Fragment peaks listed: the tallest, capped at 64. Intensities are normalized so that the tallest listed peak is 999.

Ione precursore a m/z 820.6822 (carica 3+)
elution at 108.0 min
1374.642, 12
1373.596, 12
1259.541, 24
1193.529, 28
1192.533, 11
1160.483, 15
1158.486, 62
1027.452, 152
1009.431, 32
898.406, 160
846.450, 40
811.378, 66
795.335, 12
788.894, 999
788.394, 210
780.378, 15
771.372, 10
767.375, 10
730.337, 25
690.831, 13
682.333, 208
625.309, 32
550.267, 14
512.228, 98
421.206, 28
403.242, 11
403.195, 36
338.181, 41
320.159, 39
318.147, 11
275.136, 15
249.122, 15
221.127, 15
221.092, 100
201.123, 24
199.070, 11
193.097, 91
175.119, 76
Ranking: {"GYVTFTSSDENTMESEGLC(pam)YR": 0.90}
Mass error: -0.4 ppm
Intensity explained: 48%
Source protein: Ankyrin repeat and SAM domain-containing protein 3 (Anks3, Q9CZK6)
Position in protein: 295-315
Ion assignments:
mz,ion
175.119,y1
193.097,a2
201.123,internal-VT
221.092,b2
221.127,internal-TF-CO
249.122,internal-TF
320.159,b3
338.181,y2
403.195,b4-H2O
421.206,b4
512.228,y3
550.267,b5-H2O
625.309,y4
682.333,y5
811.378,y6
898.406,y7
1009.431,y8-H2O
1027.452,y8
1158.486,y9
1259.541,y10
1373.596,y11

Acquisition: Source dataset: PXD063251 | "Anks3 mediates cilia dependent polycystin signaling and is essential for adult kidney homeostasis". The sample under study is from Mus musculus. Sample details: strain: Pkd1 flox/flox; Pax8rtTA; TetOCre; material: primary kidney cell culture; extract: anti-Anks3 immunoprecipitate, 75 kDa gel band. Enzymatic digestion was performed using trypsin. Measurements were performed with Q Exactive Plus as the instrument.